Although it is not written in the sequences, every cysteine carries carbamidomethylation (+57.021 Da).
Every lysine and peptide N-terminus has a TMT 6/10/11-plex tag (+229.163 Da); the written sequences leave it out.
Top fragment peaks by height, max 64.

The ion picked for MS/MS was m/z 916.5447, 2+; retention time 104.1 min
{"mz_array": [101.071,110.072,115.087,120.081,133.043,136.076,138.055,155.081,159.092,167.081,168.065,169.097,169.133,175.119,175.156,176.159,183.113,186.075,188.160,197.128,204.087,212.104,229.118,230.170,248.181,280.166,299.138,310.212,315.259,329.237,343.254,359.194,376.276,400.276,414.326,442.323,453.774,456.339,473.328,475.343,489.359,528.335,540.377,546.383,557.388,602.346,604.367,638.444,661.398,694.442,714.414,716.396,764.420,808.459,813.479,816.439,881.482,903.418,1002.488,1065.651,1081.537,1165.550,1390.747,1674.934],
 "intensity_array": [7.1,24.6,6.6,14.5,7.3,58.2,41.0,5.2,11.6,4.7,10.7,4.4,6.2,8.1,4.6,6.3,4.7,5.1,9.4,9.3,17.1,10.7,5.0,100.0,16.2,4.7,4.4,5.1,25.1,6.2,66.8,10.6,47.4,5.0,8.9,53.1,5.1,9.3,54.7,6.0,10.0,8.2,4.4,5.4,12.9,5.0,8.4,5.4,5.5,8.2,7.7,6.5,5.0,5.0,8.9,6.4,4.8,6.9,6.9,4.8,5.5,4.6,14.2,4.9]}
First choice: LVPVLAENYMPK
Probability: 99%
Could also be: none found
PTMs: only the fixed ones
Precursor mass error: +3.6 ppm
Share of listed intensity explained: 54%
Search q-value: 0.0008
Precursor neutral mass: 1831.075 Da
Residues whose order the peaks leave open: P3-V4, L5-E7
Fragment assignments: 376.276 -> y1; 473.328 -> y2; 604.367 -> y3; 881.482 -> y5; 1390.747 -> y10; 343.254 -> b1; 442.323 -> b2; 638.444 -> b4; 1065.651 -> b8; 315.259 -> a1; 414.326 -> a2; 169.133 -> internal VP-CO; 197.128 -> internal VP; 310.212 -> internal PVL; 136.076 -> imm. Y; 230.170 -> intact tag

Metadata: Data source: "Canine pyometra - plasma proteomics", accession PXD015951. Sample: Canis lupus familiaris. Proteins were cut into peptides with trypsin. Run on Q Exactive Plus.